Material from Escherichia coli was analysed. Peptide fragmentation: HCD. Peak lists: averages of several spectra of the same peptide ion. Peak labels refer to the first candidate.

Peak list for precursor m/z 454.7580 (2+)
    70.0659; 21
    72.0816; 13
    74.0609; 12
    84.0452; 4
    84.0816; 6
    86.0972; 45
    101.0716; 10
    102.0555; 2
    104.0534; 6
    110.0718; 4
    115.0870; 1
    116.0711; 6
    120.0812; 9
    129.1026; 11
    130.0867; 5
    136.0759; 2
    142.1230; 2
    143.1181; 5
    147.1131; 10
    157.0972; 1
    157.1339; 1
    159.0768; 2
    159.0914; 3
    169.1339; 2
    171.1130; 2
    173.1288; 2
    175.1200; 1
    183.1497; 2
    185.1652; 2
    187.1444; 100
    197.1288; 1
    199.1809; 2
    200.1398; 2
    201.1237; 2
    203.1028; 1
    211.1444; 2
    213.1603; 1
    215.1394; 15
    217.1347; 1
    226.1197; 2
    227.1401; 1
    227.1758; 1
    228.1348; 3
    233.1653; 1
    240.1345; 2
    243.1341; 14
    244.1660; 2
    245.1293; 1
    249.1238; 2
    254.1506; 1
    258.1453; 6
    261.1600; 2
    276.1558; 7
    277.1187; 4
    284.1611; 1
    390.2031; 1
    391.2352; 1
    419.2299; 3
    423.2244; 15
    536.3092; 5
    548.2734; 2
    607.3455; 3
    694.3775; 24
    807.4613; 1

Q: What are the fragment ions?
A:
m/z 74.0609: a1
m/z 84.0452: imm. E-H2O
m/z 84.0816: imm. K-NH3
m/z 86.0972: imm. L/I
m/z 102.0555: imm. E
m/z 120.0812: imm. F
m/z 129.1026: y1-H2O
m/z 130.0867: y1-NH3
m/z 147.1131: y1
m/z 159.0768: int. SA
m/z 173.1288: int. LS-CO
m/z 187.1444: a2
m/z 197.1288: b2-H2O
m/z 201.1237: int. LS
m/z 215.1394: b2
m/z 233.1653: int. IF-CO
m/z 249.1238: int. FE-CO
m/z 258.1453: y2-H2O
m/z 261.1600: int. IF
m/z 276.1558: y2
m/z 277.1187: int. FE
m/z 284.1611: b3-H2O
m/z 390.2031: int. IFE
m/z 419.2299: int. SAIF
m/z 423.2244: y3
m/z 536.3092: y4
m/z 607.3455: y5
m/z 694.3775: y6
m/z 807.4613: y7

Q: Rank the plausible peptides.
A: TLSAIFEK (confidence 99%)

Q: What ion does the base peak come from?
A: The peak at m/z 187.1444 is assigned to a2, which represents the first 2 residues (TL), charge 1+, minus CO.

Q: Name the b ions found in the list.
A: b2.

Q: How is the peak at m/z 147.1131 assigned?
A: What appears at m/z 147.1131 is y1, namely the last residue (K), charge 1+.

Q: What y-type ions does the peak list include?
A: y1, y2, y3, y4, y5, y6 and y7.